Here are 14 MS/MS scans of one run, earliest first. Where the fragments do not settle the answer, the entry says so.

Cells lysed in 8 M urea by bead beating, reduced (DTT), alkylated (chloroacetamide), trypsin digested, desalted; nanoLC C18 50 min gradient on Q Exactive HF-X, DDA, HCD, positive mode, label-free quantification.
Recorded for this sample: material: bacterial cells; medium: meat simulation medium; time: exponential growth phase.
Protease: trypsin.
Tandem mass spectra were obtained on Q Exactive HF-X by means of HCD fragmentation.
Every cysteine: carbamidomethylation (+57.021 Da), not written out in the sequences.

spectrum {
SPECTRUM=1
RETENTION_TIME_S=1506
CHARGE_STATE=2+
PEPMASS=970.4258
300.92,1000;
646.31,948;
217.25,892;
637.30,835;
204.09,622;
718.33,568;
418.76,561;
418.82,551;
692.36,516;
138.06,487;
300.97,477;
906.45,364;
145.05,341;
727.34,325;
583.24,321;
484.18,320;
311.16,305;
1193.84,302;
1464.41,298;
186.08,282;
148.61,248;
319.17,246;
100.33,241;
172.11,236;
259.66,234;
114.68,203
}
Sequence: unknown

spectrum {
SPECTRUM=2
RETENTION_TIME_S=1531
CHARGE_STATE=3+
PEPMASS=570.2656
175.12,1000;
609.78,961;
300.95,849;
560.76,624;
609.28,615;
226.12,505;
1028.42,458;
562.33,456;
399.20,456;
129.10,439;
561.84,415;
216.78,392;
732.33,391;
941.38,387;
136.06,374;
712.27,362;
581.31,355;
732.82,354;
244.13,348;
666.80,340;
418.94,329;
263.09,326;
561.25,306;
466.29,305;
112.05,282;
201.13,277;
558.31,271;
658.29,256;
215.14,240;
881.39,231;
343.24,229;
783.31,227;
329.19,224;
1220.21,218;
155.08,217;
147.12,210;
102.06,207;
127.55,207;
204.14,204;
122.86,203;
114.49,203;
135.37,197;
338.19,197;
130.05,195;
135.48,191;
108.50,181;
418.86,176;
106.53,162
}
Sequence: no confident match

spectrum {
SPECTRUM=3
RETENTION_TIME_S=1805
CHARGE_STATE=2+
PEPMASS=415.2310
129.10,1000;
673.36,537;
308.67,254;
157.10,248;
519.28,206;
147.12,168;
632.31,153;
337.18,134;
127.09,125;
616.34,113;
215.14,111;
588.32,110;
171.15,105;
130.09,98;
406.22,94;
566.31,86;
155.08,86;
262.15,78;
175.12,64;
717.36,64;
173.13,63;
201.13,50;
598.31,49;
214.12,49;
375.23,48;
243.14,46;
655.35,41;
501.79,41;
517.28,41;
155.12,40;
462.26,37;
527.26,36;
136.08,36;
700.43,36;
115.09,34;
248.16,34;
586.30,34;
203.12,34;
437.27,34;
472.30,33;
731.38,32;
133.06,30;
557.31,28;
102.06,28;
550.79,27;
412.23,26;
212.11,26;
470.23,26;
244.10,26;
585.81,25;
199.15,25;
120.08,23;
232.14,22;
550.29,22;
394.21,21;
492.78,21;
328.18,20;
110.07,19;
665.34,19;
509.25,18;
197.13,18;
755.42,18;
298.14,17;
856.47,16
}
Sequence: GVGPGSLDK 0.85
Assignments:
| m/z | ion |
|---|---|
| 147.12 | y1 |
| 375.23 | y3 |
| 462.26 | y4 |
| 519.28 | y5 |
| 616.34 | y6 |
| 308.67 | y6²⁺ |
| 673.36 | y7 |
| 337.18 | y7²⁺ |
| 157.10 | b2 |
| 214.12 | b3 |
| 130.09 | y1-NH3 |
| 655.35 | y7-H2O |
| 328.18 | y7-H2O²⁺ |
| 665.34 | b8-H2O |
| 129.10 | a2 |
| 406.22 | precursor-H2O²⁺ |
| 127.09 | GP-CO internal |
| 155.08 | GP internal |
| 173.13 | SL-CO internal |
| 201.13 | SL internal |
| 212.11 | GPG internal |
| 470.23 | PGSLD internal |

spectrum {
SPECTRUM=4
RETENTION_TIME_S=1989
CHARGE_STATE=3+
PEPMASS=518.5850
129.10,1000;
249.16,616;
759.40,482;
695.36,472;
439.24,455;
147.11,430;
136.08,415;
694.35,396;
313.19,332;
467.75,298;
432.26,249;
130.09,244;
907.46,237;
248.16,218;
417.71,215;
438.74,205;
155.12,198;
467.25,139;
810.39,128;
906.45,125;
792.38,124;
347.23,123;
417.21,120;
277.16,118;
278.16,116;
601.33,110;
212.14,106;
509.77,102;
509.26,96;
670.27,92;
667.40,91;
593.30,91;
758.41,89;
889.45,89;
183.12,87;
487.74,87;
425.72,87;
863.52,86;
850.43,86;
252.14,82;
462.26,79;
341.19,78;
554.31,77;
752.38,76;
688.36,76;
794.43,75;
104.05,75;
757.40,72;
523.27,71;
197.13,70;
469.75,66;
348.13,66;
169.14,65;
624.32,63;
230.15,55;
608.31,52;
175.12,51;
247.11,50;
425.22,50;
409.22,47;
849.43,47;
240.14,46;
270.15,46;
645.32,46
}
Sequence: unassigned

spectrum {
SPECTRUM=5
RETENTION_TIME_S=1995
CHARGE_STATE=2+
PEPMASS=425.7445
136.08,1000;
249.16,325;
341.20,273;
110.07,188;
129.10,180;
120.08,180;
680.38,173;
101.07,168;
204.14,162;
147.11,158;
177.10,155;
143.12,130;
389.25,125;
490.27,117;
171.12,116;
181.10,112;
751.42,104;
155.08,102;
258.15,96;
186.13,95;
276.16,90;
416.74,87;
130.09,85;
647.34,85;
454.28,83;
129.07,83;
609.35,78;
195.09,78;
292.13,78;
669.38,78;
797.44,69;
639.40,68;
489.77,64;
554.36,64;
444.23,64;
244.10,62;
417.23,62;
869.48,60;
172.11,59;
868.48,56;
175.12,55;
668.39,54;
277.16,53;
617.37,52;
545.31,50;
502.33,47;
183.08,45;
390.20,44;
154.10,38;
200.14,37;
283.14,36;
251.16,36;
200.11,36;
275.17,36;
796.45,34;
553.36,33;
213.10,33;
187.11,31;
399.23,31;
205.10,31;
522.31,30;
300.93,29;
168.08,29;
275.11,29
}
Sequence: QGYIIEK 0.65
Assignments:
| m/z | ion |
|---|---|
| 147.11 | y1 |
| 276.16 | y2 |
| 389.25 | y3 |
| 502.33 | y4 |
| 130.09 | y1-NH3 |
| 258.15 | y2-H2O |
| 168.08 | b2-H2O |
| 444.23 | b4-H2O |
| 101.07 | a1 |
| 416.74 | precursor-H2O²⁺ |
| 417.23 | precursor-NH3²⁺ |
| 136.08 | Imm-Y |

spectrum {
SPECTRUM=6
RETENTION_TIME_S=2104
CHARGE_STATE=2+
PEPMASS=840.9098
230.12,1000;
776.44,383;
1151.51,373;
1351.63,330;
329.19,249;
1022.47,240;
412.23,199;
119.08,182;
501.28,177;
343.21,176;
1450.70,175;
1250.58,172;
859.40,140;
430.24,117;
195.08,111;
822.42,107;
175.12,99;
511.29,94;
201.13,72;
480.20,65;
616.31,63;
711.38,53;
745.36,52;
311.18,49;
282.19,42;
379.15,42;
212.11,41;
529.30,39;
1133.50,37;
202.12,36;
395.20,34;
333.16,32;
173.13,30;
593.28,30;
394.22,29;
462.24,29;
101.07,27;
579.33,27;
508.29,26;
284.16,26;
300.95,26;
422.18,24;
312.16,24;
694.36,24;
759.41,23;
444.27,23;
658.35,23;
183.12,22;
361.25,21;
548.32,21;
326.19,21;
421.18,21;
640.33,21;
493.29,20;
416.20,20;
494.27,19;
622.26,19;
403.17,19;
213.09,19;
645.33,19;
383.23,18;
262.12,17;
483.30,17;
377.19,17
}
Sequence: unidentified

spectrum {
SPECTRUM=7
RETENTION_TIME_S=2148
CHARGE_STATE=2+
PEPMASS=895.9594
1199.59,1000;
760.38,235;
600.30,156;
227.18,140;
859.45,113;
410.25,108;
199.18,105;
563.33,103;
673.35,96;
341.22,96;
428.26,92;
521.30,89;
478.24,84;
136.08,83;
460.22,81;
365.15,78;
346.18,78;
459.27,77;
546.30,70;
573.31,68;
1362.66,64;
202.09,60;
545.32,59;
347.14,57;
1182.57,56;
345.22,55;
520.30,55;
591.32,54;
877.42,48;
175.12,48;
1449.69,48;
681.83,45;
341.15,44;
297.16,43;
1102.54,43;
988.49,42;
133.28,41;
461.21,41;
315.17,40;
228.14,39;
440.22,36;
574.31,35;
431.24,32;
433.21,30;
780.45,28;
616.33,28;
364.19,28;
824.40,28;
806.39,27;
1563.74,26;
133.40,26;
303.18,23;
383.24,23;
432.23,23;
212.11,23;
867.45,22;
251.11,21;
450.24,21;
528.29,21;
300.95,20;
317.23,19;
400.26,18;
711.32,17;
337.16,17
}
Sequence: no peptide assigned

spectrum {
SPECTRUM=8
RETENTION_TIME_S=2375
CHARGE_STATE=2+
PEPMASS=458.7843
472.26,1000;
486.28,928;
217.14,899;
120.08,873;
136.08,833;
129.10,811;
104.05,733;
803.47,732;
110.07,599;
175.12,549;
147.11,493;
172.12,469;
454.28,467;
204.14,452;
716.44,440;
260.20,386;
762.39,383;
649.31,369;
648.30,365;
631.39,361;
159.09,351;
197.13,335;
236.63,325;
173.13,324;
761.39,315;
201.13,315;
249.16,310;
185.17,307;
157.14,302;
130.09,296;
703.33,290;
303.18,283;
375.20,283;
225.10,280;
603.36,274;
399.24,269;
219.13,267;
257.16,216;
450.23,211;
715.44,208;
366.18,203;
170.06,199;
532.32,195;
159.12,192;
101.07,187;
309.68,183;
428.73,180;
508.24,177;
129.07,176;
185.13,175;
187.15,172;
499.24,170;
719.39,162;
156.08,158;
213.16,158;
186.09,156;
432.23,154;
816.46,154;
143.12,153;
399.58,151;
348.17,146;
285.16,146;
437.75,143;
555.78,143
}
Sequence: ISINQTIK 0.55 / ISLNSAAIK 0.30
Another sequence also explains some of the peaks.
Assignments (first sequence):
| m/z | ion |
|---|---|
| 147.11 | y1 |
| 260.20 | y2 |
| 603.36 | y5 |
| 716.44 | y6 |
| 803.47 | y7 |
| 201.13 | b2 |
| 129.10 | y1-H2O |
| 130.09 | y1-NH3 |
| 173.13 | a2 |
| 101.07 | Imm-Q |

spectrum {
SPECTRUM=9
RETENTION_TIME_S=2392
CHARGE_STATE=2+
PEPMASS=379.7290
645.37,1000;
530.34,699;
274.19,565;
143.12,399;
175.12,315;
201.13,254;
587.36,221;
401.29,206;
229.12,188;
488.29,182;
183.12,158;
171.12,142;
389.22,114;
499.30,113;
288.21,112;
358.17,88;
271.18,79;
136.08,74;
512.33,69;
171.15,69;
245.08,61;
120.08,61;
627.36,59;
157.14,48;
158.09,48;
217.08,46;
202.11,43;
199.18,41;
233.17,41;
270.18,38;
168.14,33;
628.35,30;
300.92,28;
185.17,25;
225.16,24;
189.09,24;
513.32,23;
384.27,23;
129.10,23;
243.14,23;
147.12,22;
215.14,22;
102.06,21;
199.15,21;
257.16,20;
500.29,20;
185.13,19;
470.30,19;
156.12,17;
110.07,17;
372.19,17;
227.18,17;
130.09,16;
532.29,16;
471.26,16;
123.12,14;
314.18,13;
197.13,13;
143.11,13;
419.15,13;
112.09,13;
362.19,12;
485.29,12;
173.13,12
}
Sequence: not identified

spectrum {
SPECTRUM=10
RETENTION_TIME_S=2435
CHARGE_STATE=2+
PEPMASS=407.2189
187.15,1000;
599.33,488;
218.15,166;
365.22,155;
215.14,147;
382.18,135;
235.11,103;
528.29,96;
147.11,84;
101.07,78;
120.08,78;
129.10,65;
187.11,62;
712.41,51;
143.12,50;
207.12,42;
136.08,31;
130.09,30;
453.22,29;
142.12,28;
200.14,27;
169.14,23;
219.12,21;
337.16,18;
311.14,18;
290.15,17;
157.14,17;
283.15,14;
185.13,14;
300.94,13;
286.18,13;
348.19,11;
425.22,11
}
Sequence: no peptide assigned

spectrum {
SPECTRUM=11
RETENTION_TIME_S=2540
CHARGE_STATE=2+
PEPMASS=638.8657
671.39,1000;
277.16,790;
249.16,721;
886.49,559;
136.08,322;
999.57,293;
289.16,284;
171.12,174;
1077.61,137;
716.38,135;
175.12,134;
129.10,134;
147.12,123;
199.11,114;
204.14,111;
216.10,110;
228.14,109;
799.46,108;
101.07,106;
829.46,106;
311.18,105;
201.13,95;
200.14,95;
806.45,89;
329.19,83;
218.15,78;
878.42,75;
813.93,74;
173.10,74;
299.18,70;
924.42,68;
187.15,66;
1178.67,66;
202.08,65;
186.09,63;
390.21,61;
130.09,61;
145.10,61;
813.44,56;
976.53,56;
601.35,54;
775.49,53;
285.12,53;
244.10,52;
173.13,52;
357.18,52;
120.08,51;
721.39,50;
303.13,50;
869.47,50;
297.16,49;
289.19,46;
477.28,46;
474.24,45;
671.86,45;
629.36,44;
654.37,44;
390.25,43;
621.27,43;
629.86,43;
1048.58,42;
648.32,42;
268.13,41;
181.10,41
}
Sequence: LYISQPALSQR as its M+1 isotope 0.80
Assignments:
| m/z | ion |
|---|---|
| 175.12 | y1 |
| 390.21 | y3 |
| 671.39 | y6 |
| 799.46 | y7 |
| 886.49 | y8 |
| 999.57 | y9 |
| 277.16 | b2 |
| 390.25 | b3 |
| 477.28 | b4 |
| 654.37 | y6-NH3 |
| 869.47 | y8-NH3 |
| 249.16 | a2 |
| 629.36 | precursor-H2O²⁺ |
| 629.86 | precursor-NH3²⁺ |
| 173.13 | IS-CO internal |
| 201.13 | IS internal |
| 216.10 | SQ internal |
| 297.16 | QPA internal |
| 311.18 | ISQ-H2O internal |
| 329.19 | ISQ internal |
| 101.07 | Imm-Q |
| 136.08 | Imm-Y |

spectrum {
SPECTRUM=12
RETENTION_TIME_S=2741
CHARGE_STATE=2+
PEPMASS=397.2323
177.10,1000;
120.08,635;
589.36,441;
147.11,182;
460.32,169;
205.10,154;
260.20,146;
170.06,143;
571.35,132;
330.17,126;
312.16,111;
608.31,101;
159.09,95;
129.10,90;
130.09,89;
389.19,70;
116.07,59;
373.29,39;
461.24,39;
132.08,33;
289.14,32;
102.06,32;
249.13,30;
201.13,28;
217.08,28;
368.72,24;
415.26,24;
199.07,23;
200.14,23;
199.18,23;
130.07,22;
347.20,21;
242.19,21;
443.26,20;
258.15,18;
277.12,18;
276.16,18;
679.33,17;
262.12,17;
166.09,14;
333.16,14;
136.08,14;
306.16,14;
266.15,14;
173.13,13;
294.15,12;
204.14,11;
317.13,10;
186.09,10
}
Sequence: GFESLIK 0.95
Assignments:
| m/z | ion |
|---|---|
| 147.11 | y1 |
| 260.20 | y2 |
| 373.29 | y3 |
| 460.32 | y4 |
| 589.36 | y5 |
| 368.72 | y6²⁺ |
| 205.10 | b2 |
| 129.10 | y1-H2O |
| 130.09 | y1-NH3 |
| 242.19 | y2-H2O |
| 571.35 | y5-H2O |
| 177.10 | a2 |
| 173.13 | SL-CO internal |
| 199.07 | ES-H2O internal |
| 201.13 | SL internal |
| 217.08 | ES internal |
| 249.13 | FE-CO internal |
| 277.12 | FE internal |
| 312.16 | ESL-H2O internal |
| 330.17 | ESL internal |
| 443.26 | ESLI internal |
| 102.06 | Imm-E |
| 120.08 | Imm-F |

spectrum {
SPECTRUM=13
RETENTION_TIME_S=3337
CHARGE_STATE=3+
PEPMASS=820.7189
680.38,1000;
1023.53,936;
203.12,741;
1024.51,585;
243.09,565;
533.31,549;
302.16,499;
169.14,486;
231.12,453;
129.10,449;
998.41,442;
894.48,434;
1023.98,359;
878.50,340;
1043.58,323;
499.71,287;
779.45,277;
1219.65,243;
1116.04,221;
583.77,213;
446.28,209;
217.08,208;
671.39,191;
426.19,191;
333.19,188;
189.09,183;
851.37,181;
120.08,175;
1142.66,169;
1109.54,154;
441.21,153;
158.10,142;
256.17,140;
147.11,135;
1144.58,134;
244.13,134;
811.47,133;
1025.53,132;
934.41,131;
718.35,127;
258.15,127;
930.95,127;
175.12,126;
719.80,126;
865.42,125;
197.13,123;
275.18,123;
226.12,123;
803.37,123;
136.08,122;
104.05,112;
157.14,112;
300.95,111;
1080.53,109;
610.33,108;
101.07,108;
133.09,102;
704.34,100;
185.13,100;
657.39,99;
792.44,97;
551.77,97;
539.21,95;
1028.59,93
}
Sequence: no reliable match

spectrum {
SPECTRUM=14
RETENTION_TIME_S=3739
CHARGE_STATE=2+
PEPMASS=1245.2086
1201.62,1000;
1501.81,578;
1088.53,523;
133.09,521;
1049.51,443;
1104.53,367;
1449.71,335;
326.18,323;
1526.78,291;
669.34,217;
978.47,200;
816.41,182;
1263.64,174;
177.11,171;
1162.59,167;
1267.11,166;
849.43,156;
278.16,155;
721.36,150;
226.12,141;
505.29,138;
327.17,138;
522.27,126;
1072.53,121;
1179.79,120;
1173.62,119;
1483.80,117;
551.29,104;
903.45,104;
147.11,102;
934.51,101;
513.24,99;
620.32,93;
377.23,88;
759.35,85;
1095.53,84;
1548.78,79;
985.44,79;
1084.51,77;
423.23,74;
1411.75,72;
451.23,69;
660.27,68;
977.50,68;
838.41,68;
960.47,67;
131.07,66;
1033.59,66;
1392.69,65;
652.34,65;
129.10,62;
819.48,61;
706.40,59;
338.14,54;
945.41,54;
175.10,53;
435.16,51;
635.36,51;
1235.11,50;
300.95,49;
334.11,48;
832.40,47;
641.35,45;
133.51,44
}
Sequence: not identified